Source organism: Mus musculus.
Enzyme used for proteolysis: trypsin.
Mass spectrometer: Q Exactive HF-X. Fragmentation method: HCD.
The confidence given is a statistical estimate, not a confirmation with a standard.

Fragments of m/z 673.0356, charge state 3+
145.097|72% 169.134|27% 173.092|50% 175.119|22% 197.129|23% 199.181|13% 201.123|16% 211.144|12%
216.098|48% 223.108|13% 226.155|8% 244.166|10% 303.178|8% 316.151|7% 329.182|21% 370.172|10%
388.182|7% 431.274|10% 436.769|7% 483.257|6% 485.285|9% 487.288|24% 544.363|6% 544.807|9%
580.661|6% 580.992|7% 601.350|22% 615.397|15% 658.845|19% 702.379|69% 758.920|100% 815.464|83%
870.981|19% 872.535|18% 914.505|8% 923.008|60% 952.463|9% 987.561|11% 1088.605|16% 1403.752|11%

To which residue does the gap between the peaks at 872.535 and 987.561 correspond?
The residue mass of aspartate (D) is 115.027, which matches the gap of 115.026.

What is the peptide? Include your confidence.
TASQLLSDLTDKEALKQR (99%)

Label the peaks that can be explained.
a2 145.097; b2 173.092; y1 175.119; LS internal 201.123; SQ internal 216.098; y2 303.178; LSD internal 316.151; SQL internal 329.182; b4-H2O 370.172; b4 388.182; y3 431.274; y7++ 436.769; b5-H2O 483.257; y9++ 544.807; y10++ 601.350; y5 615.397; y12++ 702.379; y13++ 758.920; y14++ 815.464; y15-NH3++ 870.981; y7 872.535; y16++ 923.008; y8 987.561; y9 1088.605; y12 1403.752

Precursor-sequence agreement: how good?
Calculated m/z 673.0357 implies an error of -0.1 ppm.

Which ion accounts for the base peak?
The identity of the m/z 758.920 peak is y13++: the last 13 residues (LSDLTDKEALKQR), charge 2+.

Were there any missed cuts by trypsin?
2 missed: after K12 and K16.

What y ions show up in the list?
y1, y2, y3, y5, y7, y8, y9, y10, y12, y13, y14 and y16.